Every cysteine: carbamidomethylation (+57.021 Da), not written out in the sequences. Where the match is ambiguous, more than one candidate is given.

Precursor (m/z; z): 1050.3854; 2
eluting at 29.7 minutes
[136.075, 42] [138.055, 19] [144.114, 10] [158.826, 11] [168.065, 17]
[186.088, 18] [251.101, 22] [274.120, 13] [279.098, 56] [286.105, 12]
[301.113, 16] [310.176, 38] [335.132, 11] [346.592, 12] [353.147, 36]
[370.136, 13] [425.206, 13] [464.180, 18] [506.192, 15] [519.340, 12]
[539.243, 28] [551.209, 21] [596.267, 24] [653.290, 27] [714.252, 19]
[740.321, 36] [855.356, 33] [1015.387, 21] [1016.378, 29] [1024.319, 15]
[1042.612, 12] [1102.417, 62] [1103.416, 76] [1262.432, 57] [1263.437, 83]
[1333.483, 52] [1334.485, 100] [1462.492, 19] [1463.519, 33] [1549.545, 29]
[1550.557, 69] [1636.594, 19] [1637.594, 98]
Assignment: YDGQSSEACSCDSGGGGDYK (confidence 99%)
Explained intensity: 59%
Bond coverage: 15 of 19
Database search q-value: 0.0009
Source protein: Extracellular sulfatase Sulf-2 (Sulf2, Q8CFG0)
Species: Mus musculus
Observed mass: 2098.756 Da
Order not shown by the fragments: Y1-D2, G3-Q4, Y19-K20
Ions assigned:
imm Y	136.075
internal GQ	186.088
a2+	251.101
b2+	279.098
internal DGQ	301.113
y2+	310.176
y3+	425.206
b4+	464.180
y5+	539.243
b5+	551.209
y6+	596.267
y7+	653.290
y8+	740.321
y9+	855.356
y10+	1015.387
y11+	1102.417
y11+ M+1	1103.416
y12+	1262.432
y12+ M+1	1263.437
y13+	1333.483
y14+	1462.492
y15+	1549.545
y16+	1636.594

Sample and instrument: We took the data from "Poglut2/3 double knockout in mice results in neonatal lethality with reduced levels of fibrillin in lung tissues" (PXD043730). Taxon: Mus musculus. Protein cleavage by trypsin. The peptide ions were fragmented by HCD; the mass spectrometer was Q Exactive.